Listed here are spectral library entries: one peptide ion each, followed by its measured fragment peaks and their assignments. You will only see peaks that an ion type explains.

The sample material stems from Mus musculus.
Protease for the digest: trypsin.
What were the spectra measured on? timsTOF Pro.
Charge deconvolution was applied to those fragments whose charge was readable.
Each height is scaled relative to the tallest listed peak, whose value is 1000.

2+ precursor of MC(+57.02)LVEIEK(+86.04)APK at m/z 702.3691
peak 264.0847 89 (a2)
peak 292.0797 277 (b2)
peak 315.2064 66 (y3)
peak 405.1617 322 (b3)
peak 504.2358 60 (b4)
peak 529.3364 103 (y4)
peak 615.2601 39 (b5-H2O)
peak 633.2718 90 (b5)
peak 636.8498 150 (y10(2+))
peak 658.3762 254 (y5)
peak 693.8447 32 (prec-NH3(2+))
peak 746.3642 25 (b6)
peak 771.4610 414 (y6)
peak 900.5048 1000 (y7)
peak 981.5634 23 (y8-H2O)
peak 999.5728 671 (y8)
peak 1089.5397 41 (b8)
peak 1112.6580 610 (y9)
peak 1272.7042 31 (y10)
Conf.: highly likely